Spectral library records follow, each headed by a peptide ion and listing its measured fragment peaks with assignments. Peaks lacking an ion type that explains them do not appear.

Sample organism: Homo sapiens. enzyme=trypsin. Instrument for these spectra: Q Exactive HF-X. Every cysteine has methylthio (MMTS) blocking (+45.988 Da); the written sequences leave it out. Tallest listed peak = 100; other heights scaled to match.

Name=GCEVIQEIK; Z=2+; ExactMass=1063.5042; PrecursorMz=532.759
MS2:
179.030 <100> (a2), 630.383 <77> (y5), 147.113 <56> (y1), 207.025 <53> (b2), 336.068 <52> (b3),
260.195 <39> (y2), 129.103 <33> (y1-H2O), 371.190 <31> (internal IQE), 729.450 <30> (y6), 102.056 <29> (immonium E),
858.487 <26> (y7)
Estimated probability: 99%

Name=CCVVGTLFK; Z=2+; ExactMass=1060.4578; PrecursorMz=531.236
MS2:
271.004 <100> (a2), 120.081 <75> (immonium F), 129.102 <74> (y1-H2O), 299.001 <72> (b2), 565.330 <61> (y5),
664.404 <61> (y6), 294.182 <52> (y2), 147.112 <43> (y1)
Estimated probability: 99%